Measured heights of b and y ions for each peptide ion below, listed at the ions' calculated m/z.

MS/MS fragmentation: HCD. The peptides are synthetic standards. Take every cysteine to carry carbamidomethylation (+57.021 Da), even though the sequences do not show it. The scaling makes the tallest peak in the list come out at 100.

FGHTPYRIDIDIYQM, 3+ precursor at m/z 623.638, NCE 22
[150.058, 22](y1)  [278.117, 11](y2)
[342.156, 1](b3)  [441.180, 2](y3)
[443.204, 3](b4)  [600.812, 3](b10++)
[658.325, 41](b11++)  [714.867, 100](b12++)
[796.399, 41](b13++)  [860.428, 32](b14++)
[861.419, 5](y14++)  [1315.643, 2](b11)
[1428.727, 2](b12)

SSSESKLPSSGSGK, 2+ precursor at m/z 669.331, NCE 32
[147.113, 7](y1)  [175.071, 10](b2)
[204.134, 14](y2)  [348.188, 7](y4)
[391.146, 5](b4)  [435.220, 7](y5)
[474.261, 7](y10++)  [478.178, 7](b5)
[522.252, 5](y6)  [538.783, 5](y11++)
[582.299, 21](y12++)  [606.273, 10](b6)
[619.305, 100](y7)  [625.815, 14](y13++)
[719.357, 38](b7)  [732.389, 40](y8)
[860.484, 10](y9)  [947.516, 29](y10)
[1076.558, 10](y11)  [1134.527, 5](b12)
[1163.590, 5](y12)

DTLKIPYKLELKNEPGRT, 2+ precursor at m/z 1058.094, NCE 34
[217.082, 65](b2)  [276.167, 2](y2)
[330.166, 21](b3)  [430.241, 100](y4)
[458.261, 21](b4)  [559.283, 14](y5)
[571.345, 99](b5)  [642.867, 8](y11++)
[673.326, 16](y6)  [772.925, 15](y13++)
[801.421, 20](y7)  [829.467, 3](y14++)
[914.505, 36](y8)  [1043.548, 22](y9)

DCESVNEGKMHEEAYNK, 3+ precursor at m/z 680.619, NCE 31
[147.113, 10](y1)  [261.156, 19](y2)
[276.065, 60](b2)  [405.107, 19](b3)
[424.219, 9](y3)  [445.704, 7](y7++)
[492.139, 10](b4)  [495.256, 10](y4)
[511.224, 4](y8++)  [575.271, 2](y9++)
[603.782, 21](y10++)  [624.299, 11](y5)
[644.258, 1](b11++)  [668.304, 14](y11++)
[708.780, 2](b12++)  [725.325, 74](y12++)
[753.341, 16](y6)  [773.301, 4](b13++)
[774.859, 36](y13++)  [808.819, 5](b14++)
[818.375, 99](y14++)  [882.896, 100](y15++)
[890.400, 18](y7)  [947.373, 5](b16++)
[1021.441, 14](y8)  [1149.536, 3](y9)
[1206.557, 11](y10)  [1335.600, 2](y11)
[1449.643, 4](y12)